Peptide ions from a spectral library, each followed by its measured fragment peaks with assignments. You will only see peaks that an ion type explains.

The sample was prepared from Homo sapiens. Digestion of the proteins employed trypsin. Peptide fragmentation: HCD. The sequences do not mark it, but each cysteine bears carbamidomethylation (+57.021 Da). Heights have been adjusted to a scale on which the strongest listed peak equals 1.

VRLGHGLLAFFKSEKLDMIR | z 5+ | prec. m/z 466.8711
> m/z 110.072 intensiteit 0.210 <immonium H>
> m/z 120.081 intensiteit 1.000 <immonium F>
> m/z 143.118 intensiteit 0.156 <int(LG-CO)>
> m/z 171.113 intensiteit 0.075 <int(LG)>
> m/z 175.119 intensiteit 0.340 <y1>
> m/z 191.118 intensiteit 0.078 <int(AF-CO)>
> m/z 195.088 intensiteit 0.057 <int(GH)>
> m/z 219.113 intensiteit 0.054 <int(AF)>
> m/z 239.151 intensiteit 0.095 <b2-NH3>
> m/z 256.178 intensiteit 0.052 <b2>
> m/z 271.177 intensiteit 0.047 <y2-NH3>
> m/z 276.171 intensiteit 0.143 <int(FK)>
> m/z 282.174 intensiteit 0.134 <b5++>
> m/z 284.199 intensiteit 0.055 <int(GLL)>
> m/z 288.204 intensiteit 0.147 <y2>
> m/z 310.685 intensiteit 0.297 <b6++>
> m/z 367.228 intensiteit 0.386 <b7++>
> m/z 388.227 intensiteit 0.068 <y6++>
> m/z 419.244 intensiteit 0.595 <y3>
> m/z 423.770 intensiteit 0.357 <b8++>
> m/z 426.282 intensiteit 0.162 <b4>
> m/z 450.285 intensiteit 0.052 <b9-H2O++>
> m/z 459.289 intensiteit 0.352 <b9++>
> m/z 496.267 intensiteit 0.125 <y8++>
> m/z 517.242 intensiteit 0.045 <y4-NH3>
> m/z 534.271 intensiteit 0.541 <y4>
> m/z 560.312 intensiteit 0.085 <y9++>
> m/z 563.342 intensiteit 0.060 <b5>
> m/z 620.361 intensiteit 0.167 <b6>
> m/z 633.849 intensiteit 0.054 <y10++>
> m/z 647.356 intensiteit 0.325 <y5>
> m/z 707.382 intensiteit 0.045 <y11++>
> m/z 707.882 intensiteit 0.049 <y11++ iso1>
> m/z 733.449 intensiteit 0.169 <b7>
> m/z 775.451 intensiteit 0.154 <y6>
> m/z 904.492 intensiteit 0.049 <y7>
> m/z 917.570 intensiteit 0.111 <b9>
> m/z 991.527 intensiteit 0.228 <y8>
Confidence: 99%